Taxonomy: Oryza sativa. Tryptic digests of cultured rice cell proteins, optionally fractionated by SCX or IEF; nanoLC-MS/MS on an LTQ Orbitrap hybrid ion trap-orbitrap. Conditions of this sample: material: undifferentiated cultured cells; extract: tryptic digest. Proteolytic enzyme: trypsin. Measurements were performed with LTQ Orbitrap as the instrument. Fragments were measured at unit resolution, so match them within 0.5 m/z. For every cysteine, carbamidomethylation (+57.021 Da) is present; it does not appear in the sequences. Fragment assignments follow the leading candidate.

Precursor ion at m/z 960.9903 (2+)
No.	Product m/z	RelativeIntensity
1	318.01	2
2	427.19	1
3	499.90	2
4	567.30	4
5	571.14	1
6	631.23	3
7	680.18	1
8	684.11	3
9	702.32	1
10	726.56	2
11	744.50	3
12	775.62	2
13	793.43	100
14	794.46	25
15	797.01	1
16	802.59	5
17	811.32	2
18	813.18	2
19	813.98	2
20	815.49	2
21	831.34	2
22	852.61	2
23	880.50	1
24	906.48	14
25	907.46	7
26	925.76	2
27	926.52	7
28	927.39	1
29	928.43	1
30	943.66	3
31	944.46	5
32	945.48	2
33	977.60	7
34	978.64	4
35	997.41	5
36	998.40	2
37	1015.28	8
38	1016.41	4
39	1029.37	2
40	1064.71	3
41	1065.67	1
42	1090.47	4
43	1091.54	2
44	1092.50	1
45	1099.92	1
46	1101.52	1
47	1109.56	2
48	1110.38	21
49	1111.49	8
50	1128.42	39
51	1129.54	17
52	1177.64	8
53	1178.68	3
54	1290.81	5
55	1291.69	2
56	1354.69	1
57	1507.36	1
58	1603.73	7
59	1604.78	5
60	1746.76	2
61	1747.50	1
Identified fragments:
* 567.30 = y5
* 631.23 = b6
* 726.56 = b7-H2O
* 744.50 = b7
* 793.43 = y7
* 794.46 = y7 iso1
* 802.59 = y15(2+)
* 831.34 = b8
* 906.48 = y8
* 907.46 = y8 iso1
* 926.52 = b9-H2O
* 927.39 = b9-H2O iso1
* 944.46 = b9
* 945.48 = b9 iso1
* 977.60 = y9
* 978.64 = y9 iso1
* 997.41 = b10-H2O
* 998.40 = b10-H2O iso1
* 1015.28 = b10
* 1016.41 = b10 iso1
* 1090.47 = y10
* 1091.54 = y10 iso1
* 1110.38 = b11-H2O
* 1111.49 = b11-H2O iso1
* 1128.42 = b11
* 1129.54 = b11 iso1
* 1177.64 = y11
* 1178.68 = y11 iso1
* 1290.81 = y12
* 1291.69 = y12 iso1
* 1354.69 = b13
* 1603.73 = y15
* 1604.78 = y15 iso1
What it could be:
- AM[Oxidation]VPTDLSIAIPEGTYAR: 99%
Modified residues: oxidation on M2
Chemical formula: C84H137N21O28S
Monoisotopic mass: 1919.9663 Da
Precursor error: -0.1 ppm
Intensity explained: 87%
Backbone bonds with an ion: 8 of 17
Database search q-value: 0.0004
Measured neutral mass: 1919.966 Da